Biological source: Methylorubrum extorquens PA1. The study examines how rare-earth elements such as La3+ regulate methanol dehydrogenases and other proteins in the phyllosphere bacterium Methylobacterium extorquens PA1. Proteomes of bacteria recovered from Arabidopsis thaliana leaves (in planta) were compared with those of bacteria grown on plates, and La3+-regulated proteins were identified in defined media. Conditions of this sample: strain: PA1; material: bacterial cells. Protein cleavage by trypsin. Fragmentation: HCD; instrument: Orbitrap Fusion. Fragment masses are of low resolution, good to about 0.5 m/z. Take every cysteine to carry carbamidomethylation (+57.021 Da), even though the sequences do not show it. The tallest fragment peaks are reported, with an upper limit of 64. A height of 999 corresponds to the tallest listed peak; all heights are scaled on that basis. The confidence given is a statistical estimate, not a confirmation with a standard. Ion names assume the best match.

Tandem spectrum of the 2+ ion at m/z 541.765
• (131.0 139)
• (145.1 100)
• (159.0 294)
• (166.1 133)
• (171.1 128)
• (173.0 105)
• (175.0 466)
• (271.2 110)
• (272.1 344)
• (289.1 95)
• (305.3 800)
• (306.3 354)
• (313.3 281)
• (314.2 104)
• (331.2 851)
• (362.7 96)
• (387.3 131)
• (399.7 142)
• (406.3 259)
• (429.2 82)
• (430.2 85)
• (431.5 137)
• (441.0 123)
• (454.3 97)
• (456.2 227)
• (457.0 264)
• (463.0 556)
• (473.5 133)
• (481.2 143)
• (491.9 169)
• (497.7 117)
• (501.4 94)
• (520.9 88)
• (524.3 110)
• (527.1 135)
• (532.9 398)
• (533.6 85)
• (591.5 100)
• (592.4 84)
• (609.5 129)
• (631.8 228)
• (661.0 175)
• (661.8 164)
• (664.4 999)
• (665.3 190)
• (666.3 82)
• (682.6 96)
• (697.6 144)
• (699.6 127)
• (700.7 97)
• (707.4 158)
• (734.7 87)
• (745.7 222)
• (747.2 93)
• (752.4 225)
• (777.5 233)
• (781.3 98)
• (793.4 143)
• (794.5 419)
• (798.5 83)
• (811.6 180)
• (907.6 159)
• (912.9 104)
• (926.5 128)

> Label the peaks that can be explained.
a2+ (131.0); b2+ (159.0); y1+ (175.0); b3+ (272.1); y4++ (305.3); y2-H2O+ (313.3); y2+ (331.2); y5++ (362.7); y6++ (406.3); y3-NH3+ (429.2); b5-H2O+ (456.2); y7++ (463.0); precursor-H2O++ (532.9); y4+ (609.5); b7+ (752.4)

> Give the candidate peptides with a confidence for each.
SAISDYDRR, high, 99%